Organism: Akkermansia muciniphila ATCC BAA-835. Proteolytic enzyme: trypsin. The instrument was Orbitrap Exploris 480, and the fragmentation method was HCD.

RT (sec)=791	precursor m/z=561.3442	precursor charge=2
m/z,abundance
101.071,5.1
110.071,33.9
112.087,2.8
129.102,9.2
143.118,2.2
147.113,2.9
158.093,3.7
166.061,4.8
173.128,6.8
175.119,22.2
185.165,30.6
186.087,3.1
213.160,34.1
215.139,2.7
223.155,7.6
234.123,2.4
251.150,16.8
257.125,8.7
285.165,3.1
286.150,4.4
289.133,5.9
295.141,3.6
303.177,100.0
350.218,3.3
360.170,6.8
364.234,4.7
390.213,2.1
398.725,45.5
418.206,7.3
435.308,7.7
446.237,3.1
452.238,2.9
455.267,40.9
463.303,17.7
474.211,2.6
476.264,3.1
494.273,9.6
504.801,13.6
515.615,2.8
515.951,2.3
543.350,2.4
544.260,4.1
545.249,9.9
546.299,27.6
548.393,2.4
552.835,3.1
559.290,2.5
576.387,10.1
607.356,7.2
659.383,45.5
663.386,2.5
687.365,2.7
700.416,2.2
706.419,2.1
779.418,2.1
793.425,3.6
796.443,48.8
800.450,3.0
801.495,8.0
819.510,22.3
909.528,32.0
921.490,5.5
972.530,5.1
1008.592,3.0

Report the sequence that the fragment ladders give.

The precursor ion (m/z 561.3442, charge 2+) has a neutral mass of 1120.674 Da.

y series, read from the C-terminus, starting from water plus a proton (19.018):
y1 175.119: +156.101 = R
y2 303.177: +128.058 = Q
y3 418.206: +115.029 = D
y4 546.299: +128.093 = K
y5 659.383: +113.084 = L/I
y6 796.443: +137.060 = H
y7 909.528: +113.085 = L/I
y8 1008.592: +99.064 = V
Interval from the last y ion to the full peptide (MH+): 113.09 = L/I

The b series goes from the N-terminus, and its starting value is a proton (1.007):
b2 213.160: +212.153 = possibly L/I + V (order not shown)
b4 463.303: +250.143 = possibly H + L/I (order not shown)
b5 576.387: +113.084 = L/I
b7 819.510: +243.123 = possibly D + K, or R + S (order not shown)
Remaining mass between the last b ion and MH+ - H2O: 284.16 = possibly Q + R (order not shown)

So the match is IVIHLKDQR, and its mass works out to 1120.672 Da. The masses do not tell L from I, so that choice is not read from the ladders.

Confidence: secure
Marked peaks: y(2) 303.177 | y(6) 796.443 | y(5) 659.383 | y(6)++ 398.725 | y(7)++ 455.267 | b(2) 213.160 | imm H 110.071 | y(7) 909.528 | a(2) 185.165 | y(4) 546.299 | b(7) 819.510 | y(1) 175.119 | b(4) 463.303 | internal IH 251.150 | y(8)++ 504.801 | b(5) 576.387 | internal HLKD 494.273 | b(7)-H2O 801.495 | a(4) 435.308 | internal IH-CO 223.155 | y(3) 418.206 | imm Q 101.071 | internal IHL 364.234 | y(2)-NH3 286.150 | y(1)-NH3 158.093 | internal VIH 350.218 | precursor-NH3++ 552.835 | y(2)-H2O 285.165 | y(8) 1008.592 | imm R-NH3 112.087 | a(5) 548.393 | y(6)-NH3 779.418 | y(6)-NH3++ 390.213